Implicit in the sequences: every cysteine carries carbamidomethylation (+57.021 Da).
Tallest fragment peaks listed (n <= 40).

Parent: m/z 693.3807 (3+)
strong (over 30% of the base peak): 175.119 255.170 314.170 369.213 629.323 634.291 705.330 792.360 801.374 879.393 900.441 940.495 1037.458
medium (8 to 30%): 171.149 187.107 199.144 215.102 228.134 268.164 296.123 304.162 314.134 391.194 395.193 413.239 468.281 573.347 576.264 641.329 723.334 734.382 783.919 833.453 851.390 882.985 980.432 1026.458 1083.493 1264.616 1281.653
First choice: VVDVVVSVPTFFTDIERR
Confidence in the match: 90%
Mods: none
Chemical formula: C95H152N24O28
Precursor mass error: -0.2 ppm
Backbone bonds with an ion: 8 of 17
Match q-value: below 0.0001
Peak annotations: 314.170: b3, 940.495: y16^2, 175.119: y1, 783.919: y13^2, 833.453: y14^2, 171.149: a2, 641.329: y10^2, 734.382: y12^2, 1264.616: y10-17, 199.144: b2, 1281.653: y10, 413.239: b4, 882.985: y15^2, 573.347: y4

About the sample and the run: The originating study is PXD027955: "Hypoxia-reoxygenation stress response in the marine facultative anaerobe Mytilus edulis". Sampled organism(s): Mytilus edulis. Sample conditions: material: digestive gland mitochondria; extract: phosphoprotein enrichment; treatment: normoxic control. Protein cleavage by trypsin. Acquisition was done on Q Exactive.